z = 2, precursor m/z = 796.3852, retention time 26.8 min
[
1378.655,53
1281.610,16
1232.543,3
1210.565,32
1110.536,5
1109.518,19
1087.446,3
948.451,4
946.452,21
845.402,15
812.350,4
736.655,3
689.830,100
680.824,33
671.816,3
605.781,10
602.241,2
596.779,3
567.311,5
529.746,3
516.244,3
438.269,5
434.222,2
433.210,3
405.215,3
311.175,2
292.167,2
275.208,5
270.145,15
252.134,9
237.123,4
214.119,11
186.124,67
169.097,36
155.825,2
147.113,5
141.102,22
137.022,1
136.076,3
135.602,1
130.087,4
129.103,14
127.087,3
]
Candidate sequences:
1) NVPATYTYDEYKK, 99%
Modified residues: none
Formula: C73H106N16O24
Theoretical neutral mass: 1590.7566 Da
Mass error: -0.5 ppm
Share of listed intensity explained: 91%
Bond coverage: 10 of 12
Residues whose order the peaks leave open: N1-V2, Y8-D9
Explained peaks: 129.103 y1-H2O; 130.087 y1-NH3; 136.076 Y immonium; 141.102 internal PA-CO; 147.113 y1; 169.097 internal PA; 186.124 a2; 214.119 b2; 252.134 internal PAT-H2O; 270.145 internal PAT; 275.208 y2; 292.167 internal YK; 311.175 b3; 433.210 internal PATY; 438.269 y3; 567.311 y4; 596.779 y9-H2O²⁺; 605.781 y9²⁺; 680.824 y11-H2O²⁺; 689.830 y11²⁺; 845.402 y6; 946.452 y7; 1109.518 y8; 1210.565 y9; 1281.610 y10; 1378.655 y11

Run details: Origin (species): Homo sapiens. The method of fragmentation was HCD.